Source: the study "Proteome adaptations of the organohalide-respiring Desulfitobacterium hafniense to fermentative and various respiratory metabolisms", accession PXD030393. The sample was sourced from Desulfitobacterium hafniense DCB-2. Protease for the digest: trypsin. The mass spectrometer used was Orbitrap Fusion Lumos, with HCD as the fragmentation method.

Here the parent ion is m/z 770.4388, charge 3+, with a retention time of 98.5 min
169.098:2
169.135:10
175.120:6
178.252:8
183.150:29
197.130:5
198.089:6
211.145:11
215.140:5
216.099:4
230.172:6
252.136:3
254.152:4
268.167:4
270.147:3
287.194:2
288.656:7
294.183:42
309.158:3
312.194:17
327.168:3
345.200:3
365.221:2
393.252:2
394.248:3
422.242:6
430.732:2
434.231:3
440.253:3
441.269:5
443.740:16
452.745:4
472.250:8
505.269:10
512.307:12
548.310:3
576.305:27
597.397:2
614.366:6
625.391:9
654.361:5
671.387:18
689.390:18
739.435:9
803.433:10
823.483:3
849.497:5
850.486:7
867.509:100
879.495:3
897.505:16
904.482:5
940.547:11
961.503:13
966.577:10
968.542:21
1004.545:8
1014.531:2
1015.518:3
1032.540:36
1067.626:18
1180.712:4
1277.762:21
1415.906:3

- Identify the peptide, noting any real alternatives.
  (tmt)-GM(ox)AALNTGAPITVPVGPATLGR [high]

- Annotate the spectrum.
  175.120 is y1, 614.366 is y6, 671.387 is y7, 867.509 is y9, 966.577 is y10, 1067.626 is y11, 1180.712 is y12, 1277.762 is y13, 287.194 is b1, 434.231 is b2, 505.269 is b3, 576.305 is b4, 689.390 is b5, 803.433 is b6, 904.482 is b7, 961.503 is b8, 1032.540 is b9, 654.361 is y7-NH3, 849.497 is y9-H2O, 850.486 is y9-NH3, 441.269 is b3-CH4SO, 512.307 is b4-CH4SO, 625.391 is b5-CH4SO, 739.435 is b6-CH4SO, 897.505 is b8-CH4SO, 968.542 is b9-CH4SO, 1014.531 is b9-H2O, 1015.518 is b9-NH3, 548.310 is a4, 1004.545 is a9, 169.098 is internal-AP, 169.135 is internal-VP-CO, 183.150 is internal-PI-CO, 197.130 is internal-VP, 198.089 is internal-NT-H2O, 211.145 is internal-PI, 215.140 is internal-IT, 216.099 is internal-NT, 252.136 is internal-PAT-H2O, 254.152 is internal-PVG, 270.147 is internal-PAT, 294.183 is internal-PIT-H2O, 312.194 is internal-PIT, 327.168 is internal-TGAP, 422.242 is internal-PVGPA, 440.253 is internal-PATLG, 230.172 is cleaved tag

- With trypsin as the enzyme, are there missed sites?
  Missed cleavages: none.